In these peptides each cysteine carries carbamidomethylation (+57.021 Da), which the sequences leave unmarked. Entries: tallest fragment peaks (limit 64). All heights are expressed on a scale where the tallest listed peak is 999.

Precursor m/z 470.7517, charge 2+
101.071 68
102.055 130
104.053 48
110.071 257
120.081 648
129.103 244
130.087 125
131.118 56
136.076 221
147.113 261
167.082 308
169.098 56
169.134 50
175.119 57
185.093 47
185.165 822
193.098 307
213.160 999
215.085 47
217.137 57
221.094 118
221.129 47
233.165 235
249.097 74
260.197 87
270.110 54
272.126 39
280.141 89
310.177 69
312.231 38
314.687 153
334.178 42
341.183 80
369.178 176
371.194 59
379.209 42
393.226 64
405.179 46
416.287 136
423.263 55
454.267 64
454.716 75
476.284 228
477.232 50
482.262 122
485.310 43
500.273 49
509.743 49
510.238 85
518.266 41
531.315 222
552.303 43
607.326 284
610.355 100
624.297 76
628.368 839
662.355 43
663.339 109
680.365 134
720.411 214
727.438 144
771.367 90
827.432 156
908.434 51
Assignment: GYLMSITR - confident, 98%
Molecular formula: C41H69N11O12S
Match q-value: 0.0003
Measured neutral mass: 939.489 Da
Assignments:
| m/z | ion |
|---|---|
| 104.053 | immonium M |
| 136.076 | immonium Y |
| 175.119 | y1 |
| 193.098 | a2 |
| 221.094 | b2 |
| 334.178 | b3 |
| 476.284 | y4 |
| 607.326 | y5 |
| 720.411 | y6 |
Probably co-isolated: EMLQHFFSNEK (3+, m/z 470.56): y1 147.113, y4 477.232, y5 624.297, y6 771.367, y7 908.434

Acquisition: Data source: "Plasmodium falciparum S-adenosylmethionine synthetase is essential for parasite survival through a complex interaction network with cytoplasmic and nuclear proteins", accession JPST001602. Sample conditions: organism: Plasmodium falciparum; strain: NF54; extract: streptavidin pull-down of biotinylated proteins; method: nanoLC-MS/MS Orbitrap Exploris 480 DDA positive mode. Protein cleavage by trypsin. MS/MS fragmentation: HCD.